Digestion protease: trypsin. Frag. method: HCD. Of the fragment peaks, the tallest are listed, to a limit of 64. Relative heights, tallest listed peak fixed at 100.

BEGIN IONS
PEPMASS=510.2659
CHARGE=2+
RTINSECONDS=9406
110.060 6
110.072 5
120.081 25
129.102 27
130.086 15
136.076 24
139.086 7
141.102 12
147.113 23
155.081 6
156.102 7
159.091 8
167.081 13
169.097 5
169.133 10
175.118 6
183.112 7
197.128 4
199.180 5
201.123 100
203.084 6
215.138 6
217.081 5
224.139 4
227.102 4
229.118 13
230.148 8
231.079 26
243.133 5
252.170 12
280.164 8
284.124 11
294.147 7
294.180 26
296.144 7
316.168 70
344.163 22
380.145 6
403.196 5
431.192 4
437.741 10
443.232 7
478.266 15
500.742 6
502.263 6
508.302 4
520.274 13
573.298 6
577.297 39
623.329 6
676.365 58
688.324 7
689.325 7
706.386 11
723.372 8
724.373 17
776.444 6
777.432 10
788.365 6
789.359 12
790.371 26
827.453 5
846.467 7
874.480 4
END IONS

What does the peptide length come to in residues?
The peptide is 9 residues long.

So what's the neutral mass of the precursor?
Subtract 1.00728 from the m/z and multiply the result by 2: 1018.517 Da.

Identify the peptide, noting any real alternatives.
[Acetyl]-MGIVGPEFK
Confidence in the match: 99%

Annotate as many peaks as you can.
120.081: imm. F
129.102: y1-H2O
130.086: y1-NH3
147.113: y1
203.084: a2
231.079: b2
284.124: int GPE
294.180: y2
316.168: a3
344.163: b3
431.192: int GPEF
443.232: b4
502.263: y4-H2O
520.274: y4
577.297: y5
676.365: y6
846.467: y8